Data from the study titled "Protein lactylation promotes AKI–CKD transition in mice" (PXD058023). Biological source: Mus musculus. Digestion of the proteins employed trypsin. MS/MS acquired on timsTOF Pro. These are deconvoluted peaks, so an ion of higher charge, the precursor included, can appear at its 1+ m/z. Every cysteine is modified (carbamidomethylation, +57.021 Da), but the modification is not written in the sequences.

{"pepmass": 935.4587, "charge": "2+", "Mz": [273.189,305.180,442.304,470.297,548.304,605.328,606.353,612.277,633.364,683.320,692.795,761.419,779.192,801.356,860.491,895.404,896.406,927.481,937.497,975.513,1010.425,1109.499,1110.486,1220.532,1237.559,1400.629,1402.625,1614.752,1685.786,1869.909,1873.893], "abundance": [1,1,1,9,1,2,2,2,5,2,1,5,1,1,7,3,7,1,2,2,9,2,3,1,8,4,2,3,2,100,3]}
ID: IAAK(+86.04)YQVDPDACFSAK
Match confidence: 0.90
Elemental formula: C83H128N20O27S
Monoisotopic mass: 1868.8978 Da
Bonds covered: 10 of 15
Source protein: Non-selective voltage-gated ion channel VDAC1 (Vdac1, Q60932)
Location: 234-249
Species: Mus musculus
Precursor neutral mass: 1868.903 Da
Fragment assignments:
* 305.18 = y3
* 612.28 = y5
* 683.32 = y6
* 895.40 = y8
* 1010.43 = y9
* 1109.50 = y10
* 1237.56 = y11
* 1400.63 = y12
* 1614.75 = y13
* 1685.79 = y14
* 470.30 = b4
* 633.36 = b5
* 761.42 = b6
* 860.49 = b7
* 975.51 = b8
* 1220.53 = y11-NH3
* 442.30 = a4
* 1869.91 = prec
* 605.33 = internal-K(+86.04)YQV